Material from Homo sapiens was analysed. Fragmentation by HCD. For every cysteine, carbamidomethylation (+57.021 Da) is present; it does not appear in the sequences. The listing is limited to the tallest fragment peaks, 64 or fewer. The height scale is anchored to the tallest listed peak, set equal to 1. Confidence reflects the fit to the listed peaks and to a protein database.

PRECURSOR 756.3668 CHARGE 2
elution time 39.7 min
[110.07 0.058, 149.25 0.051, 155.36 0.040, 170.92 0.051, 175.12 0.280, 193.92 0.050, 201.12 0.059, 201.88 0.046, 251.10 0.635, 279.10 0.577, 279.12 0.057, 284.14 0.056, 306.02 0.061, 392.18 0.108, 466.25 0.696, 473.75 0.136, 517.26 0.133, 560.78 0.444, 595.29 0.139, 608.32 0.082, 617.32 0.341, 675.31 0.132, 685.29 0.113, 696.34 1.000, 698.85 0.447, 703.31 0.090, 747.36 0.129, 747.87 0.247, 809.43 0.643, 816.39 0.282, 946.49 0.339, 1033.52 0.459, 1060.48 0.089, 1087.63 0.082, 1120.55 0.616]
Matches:
1. DYLSSHLTEGPHR 99%
Molecular formula: C65H98N20O22 | Precursor error: +1.7 ppm | Matched intensity: 91% | Bond coverage: 10 of 12 | Species: Homo sapiens | Observed mass: 1510.719 Da | Residues the ladder does not order: G10-H12
Peaks accounted for: 696.34 (y6); 466.25 (y4); 809.43 (y7); 251.10 (a2); 1120.55 (y10); 279.10 (b2); 1033.52 (y9); 698.85 (y12(2+)); 560.78 (y10(2+)); 617.32 (y11(2+)); 946.49 (y8); 816.39 (b7); 175.12 (y1); 595.29 (y5); 473.75 (y8(2+)); 517.26 (y9(2+)); 675.31 (a6); 747.36 (prec-H2O(2+)); 685.29 (b6-H2O); 392.18 (b3); 703.31 (b6); 608.32 (y11-H2O(2+)); 201.12 (int. LS); 110.07 (H immonium)